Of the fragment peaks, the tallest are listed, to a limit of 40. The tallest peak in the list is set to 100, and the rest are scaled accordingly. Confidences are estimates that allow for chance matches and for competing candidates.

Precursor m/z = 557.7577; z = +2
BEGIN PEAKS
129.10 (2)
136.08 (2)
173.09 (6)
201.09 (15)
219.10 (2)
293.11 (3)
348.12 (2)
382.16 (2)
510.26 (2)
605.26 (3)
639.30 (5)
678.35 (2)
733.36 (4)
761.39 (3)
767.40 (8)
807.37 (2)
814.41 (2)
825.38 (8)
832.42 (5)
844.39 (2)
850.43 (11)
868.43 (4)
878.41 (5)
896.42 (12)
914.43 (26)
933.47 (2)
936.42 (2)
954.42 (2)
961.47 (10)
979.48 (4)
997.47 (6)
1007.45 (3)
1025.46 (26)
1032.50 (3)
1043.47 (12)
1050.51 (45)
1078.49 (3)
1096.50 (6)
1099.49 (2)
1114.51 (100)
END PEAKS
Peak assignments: {"219.10": "y2", "382.16": "y3", "510.26": "y4", "639.30": "y5", "767.40": "y6", "914.43": "y7", "1043.47": "y8", "201.09": "b2", "348.12": "b3", "605.26": "b5", "733.36": "b6", "896.42": "b7", "1025.46": "b8", "850.43": "y7-CH4SO", "979.48": "y8-CH4SO", "832.42": "b7-CH4SO", "878.41": "b7-H2O", "961.47": "b8-CH4SO", "1007.45": "b8-H2O", "173.09": "a2", "868.43": "a7", "997.47": "a8", "1114.51": "precursor", "136.08": "Imm-Y"}
Assignment: AEM[Oxidation]KEKYEA
Certainty: 0.99
Lower-ranked matches: none in contention
Molecular formula: C47H75N11O18S
Monoisotopic mass: 1113.5012 Da
Precursor mass error: -0.3 ppm
Matched intensity: 76%
Backbone bonds with an ion: 8 of 8
From protein: c-Myc-binding protein (MYCBP, Q99417)
Organism: Homo sapiens
Neutral mass: 1113.501 Da

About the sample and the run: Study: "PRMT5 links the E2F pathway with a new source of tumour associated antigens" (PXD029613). Sample origin: Homo sapiens. Sample conditions: strain: HCT116; material: colon cancer cells. Enzyme field: none; sample not digested. MS used: Orbitrap Fusion Lumos.